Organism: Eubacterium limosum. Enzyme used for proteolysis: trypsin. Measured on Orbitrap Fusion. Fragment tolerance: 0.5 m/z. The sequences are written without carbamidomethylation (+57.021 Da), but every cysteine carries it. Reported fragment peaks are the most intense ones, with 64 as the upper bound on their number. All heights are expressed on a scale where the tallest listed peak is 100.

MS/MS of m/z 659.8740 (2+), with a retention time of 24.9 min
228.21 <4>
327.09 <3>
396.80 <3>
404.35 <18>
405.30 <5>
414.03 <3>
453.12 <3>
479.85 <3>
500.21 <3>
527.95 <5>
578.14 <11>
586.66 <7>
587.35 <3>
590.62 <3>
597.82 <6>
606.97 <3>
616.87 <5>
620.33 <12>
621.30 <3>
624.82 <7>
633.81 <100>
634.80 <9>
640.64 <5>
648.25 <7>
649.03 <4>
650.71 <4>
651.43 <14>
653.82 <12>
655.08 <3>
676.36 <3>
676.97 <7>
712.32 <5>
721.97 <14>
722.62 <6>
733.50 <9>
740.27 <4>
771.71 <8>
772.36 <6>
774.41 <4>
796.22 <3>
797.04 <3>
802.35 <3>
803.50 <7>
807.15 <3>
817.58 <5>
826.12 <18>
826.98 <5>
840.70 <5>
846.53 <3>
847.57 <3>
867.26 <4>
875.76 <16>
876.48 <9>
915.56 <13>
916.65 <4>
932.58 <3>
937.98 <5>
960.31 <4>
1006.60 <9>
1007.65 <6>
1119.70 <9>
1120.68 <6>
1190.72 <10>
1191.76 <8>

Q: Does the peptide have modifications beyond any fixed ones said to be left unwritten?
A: Nope.

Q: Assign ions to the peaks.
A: 404.35 -> y4 | 620.33 -> y6 | 733.50 -> y7 | 846.53 -> y8 | 1006.60 -> y9 | 1119.70 -> y10 | 1190.72 -> y11 | 915.56 -> b8 | 405.30 -> y4 isotope | 621.30 -> y6 isotope | 916.65 -> b8 isotope | 1007.65 -> y9 isotope | 1120.68 -> y10 isotope | 1191.76 -> y11 isotope

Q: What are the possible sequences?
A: {"KALCLITDSGLK": 0.99}

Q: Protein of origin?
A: Glycerol dehydrogenase (PTZ04_04905, A0ABT5UKZ9), residues 31 to 42 (shared; other genes: 1).

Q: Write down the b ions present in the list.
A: b8.

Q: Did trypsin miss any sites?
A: The missed-cleavage count is 1, with no cut after K1.